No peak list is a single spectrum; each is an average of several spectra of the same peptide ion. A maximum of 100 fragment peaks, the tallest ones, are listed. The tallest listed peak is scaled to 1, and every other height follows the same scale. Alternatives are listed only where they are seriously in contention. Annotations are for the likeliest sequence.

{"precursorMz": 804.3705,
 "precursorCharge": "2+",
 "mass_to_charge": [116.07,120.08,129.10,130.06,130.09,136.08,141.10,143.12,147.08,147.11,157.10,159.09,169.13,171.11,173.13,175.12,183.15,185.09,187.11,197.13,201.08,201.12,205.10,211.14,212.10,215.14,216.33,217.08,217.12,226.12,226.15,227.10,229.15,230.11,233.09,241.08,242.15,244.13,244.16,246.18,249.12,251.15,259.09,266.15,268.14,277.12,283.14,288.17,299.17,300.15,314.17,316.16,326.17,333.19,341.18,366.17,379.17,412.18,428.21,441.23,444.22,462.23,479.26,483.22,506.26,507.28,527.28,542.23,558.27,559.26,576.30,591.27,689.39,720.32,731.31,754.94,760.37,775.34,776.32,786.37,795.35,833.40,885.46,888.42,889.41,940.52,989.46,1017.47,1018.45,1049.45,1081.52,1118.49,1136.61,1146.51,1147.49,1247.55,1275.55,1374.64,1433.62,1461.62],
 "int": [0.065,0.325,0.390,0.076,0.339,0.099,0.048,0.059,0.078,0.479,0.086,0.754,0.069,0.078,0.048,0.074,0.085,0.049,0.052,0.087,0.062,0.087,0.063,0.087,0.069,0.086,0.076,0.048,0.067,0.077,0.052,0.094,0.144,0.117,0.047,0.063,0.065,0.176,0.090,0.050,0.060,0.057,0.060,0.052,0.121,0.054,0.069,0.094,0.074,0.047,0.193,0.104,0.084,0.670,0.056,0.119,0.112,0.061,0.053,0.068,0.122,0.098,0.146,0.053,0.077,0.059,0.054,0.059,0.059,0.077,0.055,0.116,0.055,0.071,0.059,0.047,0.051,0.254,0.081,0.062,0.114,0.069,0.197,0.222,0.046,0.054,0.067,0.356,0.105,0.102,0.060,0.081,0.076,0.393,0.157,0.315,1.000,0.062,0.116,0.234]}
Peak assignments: 129.10 -> y1-H2O, 130.09 -> y1-NH3, 136.08 -> immonium Y, 147.11 -> y1, 159.09 -> immonium W, 217.08 -> int. SE, 241.08 -> int. EE-H2O, 259.09 -> int. EE, 268.14 -> b2, 316.16 -> y2-NH3, 333.19 -> y2, 379.17 -> b3-NH3, 444.22 -> y3-H2O, 462.23 -> y3, 542.23 -> b4-NH3, 559.26 -> b4, 591.27 -> y4, 720.32 -> y5, 731.31 -> b11^2+, 775.34 -> b6, 795.35 -> precursor-H2O^2+, 833.40 -> y6, 888.42 -> b7, 889.41 -> b7 M+1, 989.46 -> a8, 1017.47 -> b8, 1049.45 -> y8, 1118.49 -> a9, 1146.51 -> b9, 1147.49 -> b9 M+1, 1247.55 -> a10, 1275.55 -> b10, 1433.62 -> a11, 1461.62 -> b11
First choice: E(pyro)RQYSELEEEWK
Posterior probability: 99%
PTMs: cyclisation to pyroglutamate on E1; Theoretical neutral mass: 1606.7264 Da; Explained intensity: 58%; Cleavages seen: 8 of 11; Stretches of unproven order: E1-R2, Q3-Y4, S5-E6

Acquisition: The sample derives from Escherichia coli. Fragmentation type: HCD.